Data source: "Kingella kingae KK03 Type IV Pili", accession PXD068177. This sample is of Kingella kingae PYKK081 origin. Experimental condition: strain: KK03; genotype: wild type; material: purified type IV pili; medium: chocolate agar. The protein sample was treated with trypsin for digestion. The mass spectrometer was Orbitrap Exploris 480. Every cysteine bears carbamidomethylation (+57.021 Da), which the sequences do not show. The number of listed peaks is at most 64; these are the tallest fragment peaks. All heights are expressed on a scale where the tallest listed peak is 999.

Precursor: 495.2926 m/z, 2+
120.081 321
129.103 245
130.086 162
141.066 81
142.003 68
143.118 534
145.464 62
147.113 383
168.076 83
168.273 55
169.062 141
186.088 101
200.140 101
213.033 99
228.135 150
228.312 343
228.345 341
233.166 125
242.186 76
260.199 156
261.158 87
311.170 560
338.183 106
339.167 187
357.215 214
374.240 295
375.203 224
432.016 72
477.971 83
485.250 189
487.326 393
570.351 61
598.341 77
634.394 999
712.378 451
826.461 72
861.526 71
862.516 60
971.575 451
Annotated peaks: 147.113 = y1+, 260.199 = y2+, 374.240 = y3+, 487.326 = y4+, 634.394 = y5+, 861.526 = y8+, 186.088 = b2+, 129.103 = y1-H2O+, 130.086 = y1-NH3+, 242.186 = y2-H2O+, 357.215 = y3-NH3+, 168.076 = b2-H2O+, 169.062 = b2-NH3+, 338.183 = b4-H2O+, 339.167 = b4-NH3+, 485.250 = b5-H2O+, 598.341 = b6-H2O+, 712.378 = b7-H2O+, 826.461 = b8-NH3+, 200.140 = int(IN-CO), 228.135 = int(IN), 375.203 = int(FIN), 120.081 = immonium F
Ranking:
1) QGGIFINLK 99%
Theoretical neutral mass: 988.5706 Da | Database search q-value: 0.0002 | Organism: Kingella kingae | Stretches of unproven order: G3-I4